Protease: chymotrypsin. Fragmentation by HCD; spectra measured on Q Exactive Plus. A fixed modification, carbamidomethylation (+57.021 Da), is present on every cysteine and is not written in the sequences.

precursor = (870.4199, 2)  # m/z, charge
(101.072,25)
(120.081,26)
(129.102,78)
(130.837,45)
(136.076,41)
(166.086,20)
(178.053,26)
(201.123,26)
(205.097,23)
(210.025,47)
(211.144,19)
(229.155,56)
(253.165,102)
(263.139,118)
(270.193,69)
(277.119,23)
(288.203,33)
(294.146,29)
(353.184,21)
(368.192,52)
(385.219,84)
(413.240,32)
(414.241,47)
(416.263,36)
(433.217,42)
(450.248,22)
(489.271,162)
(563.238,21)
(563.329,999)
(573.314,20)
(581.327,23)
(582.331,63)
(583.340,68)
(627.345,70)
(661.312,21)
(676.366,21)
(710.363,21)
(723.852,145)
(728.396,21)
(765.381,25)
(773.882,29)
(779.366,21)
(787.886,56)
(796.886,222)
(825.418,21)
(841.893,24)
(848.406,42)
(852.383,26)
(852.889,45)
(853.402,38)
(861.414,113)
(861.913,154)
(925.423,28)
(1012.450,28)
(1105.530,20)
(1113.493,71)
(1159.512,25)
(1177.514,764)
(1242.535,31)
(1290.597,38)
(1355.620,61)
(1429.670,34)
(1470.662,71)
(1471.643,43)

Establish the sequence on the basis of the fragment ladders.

For precursor m/z 870.4199 and charge 2+: neutral mass 1738.825 Da.

y series, read from the C-terminus, beginning at water plus a proton (19.018):
y1 166.086: +147.068 = F
y2 294.146: +128.060 = Q
y3 450.248: +156.102 = R
y4 563.329: +113.081 = L/I
y6 765.381: +202.052 = a gap that could be D + S
y7 925.423: +160.042 = C(+57.02)
y8 1012.450: +87.027 = S
y9 1113.493: +101.043 = T
y10 1242.535: +129.042 = E
y11 1355.620: +113.085 = L/I
y12 1470.662: +115.042 = D
Going from the last y ion to the whole peptide (MH+): 269.17 = a gap that could be L/I + R

b ladder from the N-terminus, baseline proton = 1.007:
b2 270.193: +269.186 = a gap that could be L/I + R
b3 385.219: +115.026 = D
b5 627.345: +242.126 = a gap that could be E + L/I, or K + N
b6 728.396: +101.051 = T
b? 1177.514: +449.118 = a gap that this step does not resolve
b? 1290.597: +113.083 = L/I
MH+ less water exceeds the last b ion by 431.22, corresponding to a gap that this step does not resolve

So far the sequence reads <gap 269.186>DLETSC<gap 202.052>LRQF, with masses in place of the unread parts. L stands for leucine or isoleucine, which have the same mass.

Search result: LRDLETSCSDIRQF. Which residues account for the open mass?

LR accounts for the 269.186 gap (calc. 269.185).
SD accounts for the 202.052 gap (calc. 202.059).
Peptide mass: 1738.831 Da (calculated).

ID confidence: 99%
Peak labels:
166.086  y(1) +F
294.146  y(2) +Q
450.248  y(3) +R
563.329  y(4) +I
765.381  y(6) +SD
925.423  y(7) +C
1012.450  y(8) +S
1113.493  y(9) +T
1242.535  y(10) +E
1355.620  y(11) +L
1470.662  y(12) +D
270.193  b(2) +LR
385.219  b(3) +D
627.345  b(5) +LE
728.396  b(6) +T
1177.514  b(10)
1290.597  b(11) +I
723.852  b(12)++ +R
787.886  b(13)++ +Q
277.119  y(2)-NH3
433.217  y(3)-NH3
253.165  b(2)-NH3
368.192  b(3)-NH3
1159.512  b(10)-H2O
1429.670  b(12)-NH3
779.366  b(13)-NH3++
861.414  prec-H2O++
861.913  prec-NH3++
101.072  immonium Q
120.081  immonium F